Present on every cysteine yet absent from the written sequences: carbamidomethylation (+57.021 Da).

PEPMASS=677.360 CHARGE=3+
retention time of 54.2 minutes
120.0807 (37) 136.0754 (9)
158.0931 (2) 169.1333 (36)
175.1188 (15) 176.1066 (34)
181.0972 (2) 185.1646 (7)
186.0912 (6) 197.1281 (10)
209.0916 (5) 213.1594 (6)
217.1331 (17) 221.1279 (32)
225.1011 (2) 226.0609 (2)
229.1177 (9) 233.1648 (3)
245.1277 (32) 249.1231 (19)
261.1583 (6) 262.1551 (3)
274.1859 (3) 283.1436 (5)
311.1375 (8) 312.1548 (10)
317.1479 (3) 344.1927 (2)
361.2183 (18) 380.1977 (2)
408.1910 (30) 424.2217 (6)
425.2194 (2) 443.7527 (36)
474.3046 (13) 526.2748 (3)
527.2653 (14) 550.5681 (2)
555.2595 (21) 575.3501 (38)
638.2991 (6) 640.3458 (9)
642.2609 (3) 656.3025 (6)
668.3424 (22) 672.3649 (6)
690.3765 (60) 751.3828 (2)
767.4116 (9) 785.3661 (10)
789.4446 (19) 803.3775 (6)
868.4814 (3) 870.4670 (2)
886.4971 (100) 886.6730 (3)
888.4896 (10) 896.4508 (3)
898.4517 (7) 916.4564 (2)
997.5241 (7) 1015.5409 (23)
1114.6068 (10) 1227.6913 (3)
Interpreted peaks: 175.1188 y1+ +R; 274.1859 y2+ +V; 361.2183 y3+ +S; 474.3046 y4+ +L; 575.3501 y5+ +T; 690.3765 y6+ +D; 789.4446 y7+ +V; 886.4971 y8+ +P; 443.7527 y8++; 1114.6068 y10+ +VE; 1227.6913 y11+ +L; 249.1231 b2+ +FT; 656.3025 b5+ +PFY; 803.3775 b6+ +F; 916.4564 b7+ +L; 158.0931 y1-NH3+; 344.1927 y3-NH3+; 672.3649 y6-H2O+; 868.4814 y8-H2O+; 638.2991 b5-H2O+; 785.3661 b6-H2O+; 898.4517 b7-H2O+; 997.5241 b8-H2O+; 221.1279 a2+; 169.1333 PV-CO internal; 185.1646 LV-CO internal; 197.1281 PV internal; 213.1594 LV internal; 217.1331 PF-CO internal; 229.1177 VE internal; 233.1648 FL-CO internal; 245.1277 PF internal; 261.1583 FL internal; 283.1436 FY-CO internal; 311.1375 FY internal; 312.1548 PVD internal; 408.1910 PFY internal; 424.2217 YFL internal; 555.2595 PFYF internal; 668.3424 PFYFL internal; 767.4116 PFYFLV internal; 120.0807 Imm-F; 136.0754 Imm-Y
Candidate peptides:
#1 FTPFYFLVEPVDTLSVR (almost certain)
PTMs: none
Formula: C99H144N20O26
Backbone bonds with an ion: 12 of 16
From protein: Neogenin (NEO1, Q92859)
Protein's organism: Homo sapiens
Residues whose order the peaks leave open: F1-T2, P3-Y5, V8-E9

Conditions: The sample was obtained from Homo sapiens. Conditions of this sample: material: urine; clinical group: healthy; extract: protein fraction (ultrafiltration retentate, digested); fraction: fraction 3-5; method: LC-MS/MS, Q Exactive. Acquired with HCD fragmentation.